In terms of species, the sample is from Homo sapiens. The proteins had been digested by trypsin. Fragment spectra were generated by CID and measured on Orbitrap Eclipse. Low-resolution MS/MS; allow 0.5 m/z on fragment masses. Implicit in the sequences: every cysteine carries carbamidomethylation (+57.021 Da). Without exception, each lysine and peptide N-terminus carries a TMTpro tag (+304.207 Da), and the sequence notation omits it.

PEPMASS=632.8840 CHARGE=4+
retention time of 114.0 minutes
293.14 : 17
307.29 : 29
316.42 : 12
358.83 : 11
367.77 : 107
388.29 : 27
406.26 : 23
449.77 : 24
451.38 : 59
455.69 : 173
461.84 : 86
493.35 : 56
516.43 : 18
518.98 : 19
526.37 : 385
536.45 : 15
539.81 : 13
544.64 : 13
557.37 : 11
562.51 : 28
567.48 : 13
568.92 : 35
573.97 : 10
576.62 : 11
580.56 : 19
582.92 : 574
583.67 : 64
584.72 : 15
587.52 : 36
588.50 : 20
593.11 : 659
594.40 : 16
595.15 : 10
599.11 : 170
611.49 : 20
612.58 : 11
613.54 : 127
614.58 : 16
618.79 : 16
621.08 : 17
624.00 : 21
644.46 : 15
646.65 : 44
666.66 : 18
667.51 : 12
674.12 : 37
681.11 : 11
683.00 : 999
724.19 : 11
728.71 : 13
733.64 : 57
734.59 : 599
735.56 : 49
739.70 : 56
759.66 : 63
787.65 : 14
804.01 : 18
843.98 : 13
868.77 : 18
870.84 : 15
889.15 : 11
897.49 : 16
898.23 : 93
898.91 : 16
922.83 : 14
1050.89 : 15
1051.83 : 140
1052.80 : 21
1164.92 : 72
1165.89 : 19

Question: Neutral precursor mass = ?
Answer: 2527.507 Da. Working: subtract the proton mass 1.00728 from the m/z, then multiply by 4.

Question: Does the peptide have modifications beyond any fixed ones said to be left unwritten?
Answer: No.

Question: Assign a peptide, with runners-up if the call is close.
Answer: {"ELVLYEIPTKPGEK": "99%"}

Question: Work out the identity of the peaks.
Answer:
y7^2	683.00
y4	734.59
b7^2	582.92
b6^2	526.37
y7^3	455.69
b6	1051.83
y4^2	367.77
b10^2	898.23
b5^2	461.84
b7	1164.92
b4	759.66
y1	451.38
y8^2	739.70
y4 13C	735.56
b3	646.65
y2-18	562.51
b6 13C	1052.80
b7 13C	1165.89

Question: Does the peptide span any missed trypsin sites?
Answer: No.

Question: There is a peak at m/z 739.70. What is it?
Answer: What appears at m/z 739.70 is y8^2, namely the last 8 residues (IPTKPGEK), charge 2+.

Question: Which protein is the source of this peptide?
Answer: Valine--tRNA ligase, mitochondrial (VARS2, Q5ST30), residues 80 to 93.